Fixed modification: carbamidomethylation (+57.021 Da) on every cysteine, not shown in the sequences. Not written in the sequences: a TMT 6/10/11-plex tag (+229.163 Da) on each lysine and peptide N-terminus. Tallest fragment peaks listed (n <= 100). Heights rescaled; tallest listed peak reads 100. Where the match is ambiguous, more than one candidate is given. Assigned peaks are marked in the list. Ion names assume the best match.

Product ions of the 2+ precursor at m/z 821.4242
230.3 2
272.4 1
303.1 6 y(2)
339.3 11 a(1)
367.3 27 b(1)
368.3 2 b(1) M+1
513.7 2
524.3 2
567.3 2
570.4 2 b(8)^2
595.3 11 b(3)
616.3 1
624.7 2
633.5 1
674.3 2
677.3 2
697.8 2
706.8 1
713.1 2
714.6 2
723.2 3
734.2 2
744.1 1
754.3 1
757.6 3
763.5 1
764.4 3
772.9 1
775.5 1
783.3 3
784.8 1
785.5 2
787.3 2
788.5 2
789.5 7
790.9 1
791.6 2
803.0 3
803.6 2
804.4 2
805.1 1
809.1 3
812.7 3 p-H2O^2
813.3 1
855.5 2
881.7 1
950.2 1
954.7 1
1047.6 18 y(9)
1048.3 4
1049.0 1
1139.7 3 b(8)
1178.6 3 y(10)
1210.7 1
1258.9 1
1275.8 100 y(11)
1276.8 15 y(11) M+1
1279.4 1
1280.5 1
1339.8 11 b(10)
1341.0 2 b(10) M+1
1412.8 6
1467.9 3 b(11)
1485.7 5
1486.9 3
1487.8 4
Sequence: HPMPYGNLAEQR
Est. probability: 0.99
Other possibilities: n/a
Elemental formula: C69[13C]4H113N20[15N]O20S; Theoretical neutral mass: 1640.8296 Da; Share of listed intensity explained: 67%; Bonds covered: 6 of 11; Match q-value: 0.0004; Measured neutral mass: 1640.834 Da

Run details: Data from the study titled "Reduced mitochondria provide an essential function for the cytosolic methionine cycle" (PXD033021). The analysed material came from Paratrimastix pyriformis. The sample: material: cells; tmt channels: differential centrifugation subcellular fractions (LOPIT). Enzyme: trypsin. The measurements used Orbitrap Fusion as the mass spectrometer and CID for fragmentation. The fragment scans are low resolution (about ±0.5 m/z).